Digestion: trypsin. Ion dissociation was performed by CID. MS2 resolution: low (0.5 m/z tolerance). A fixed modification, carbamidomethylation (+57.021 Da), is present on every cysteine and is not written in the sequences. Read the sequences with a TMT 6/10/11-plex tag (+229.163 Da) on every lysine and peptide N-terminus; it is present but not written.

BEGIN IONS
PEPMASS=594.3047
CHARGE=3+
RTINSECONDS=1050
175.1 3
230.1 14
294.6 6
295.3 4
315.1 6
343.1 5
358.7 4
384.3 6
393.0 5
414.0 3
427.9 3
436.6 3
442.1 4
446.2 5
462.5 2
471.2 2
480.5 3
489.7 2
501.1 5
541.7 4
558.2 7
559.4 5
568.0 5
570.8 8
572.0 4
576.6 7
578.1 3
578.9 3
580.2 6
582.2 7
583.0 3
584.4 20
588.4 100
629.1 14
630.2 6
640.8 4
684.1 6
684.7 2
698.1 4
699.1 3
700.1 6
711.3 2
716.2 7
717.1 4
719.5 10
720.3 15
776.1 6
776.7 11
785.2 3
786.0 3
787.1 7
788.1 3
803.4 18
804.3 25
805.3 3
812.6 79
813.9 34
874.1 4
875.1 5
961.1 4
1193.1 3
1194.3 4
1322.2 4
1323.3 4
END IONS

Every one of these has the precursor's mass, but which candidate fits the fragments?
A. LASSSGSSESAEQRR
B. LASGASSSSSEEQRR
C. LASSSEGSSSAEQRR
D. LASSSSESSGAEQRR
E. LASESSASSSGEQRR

Answer: B

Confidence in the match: 99%
Peak identities:
- y1, 175.1
- y3++, 230.1
- b1, 343.1
- b3, 501.1
- b4, 558.2
- y10++, 576.6
- b5, 629.1
- b5 M+1, 630.2
- y12++, 640.8
- b6, 716.2
- y14++, 720.3
- b7, 803.4
- y6, 804.3
- y6 M+1, 805.3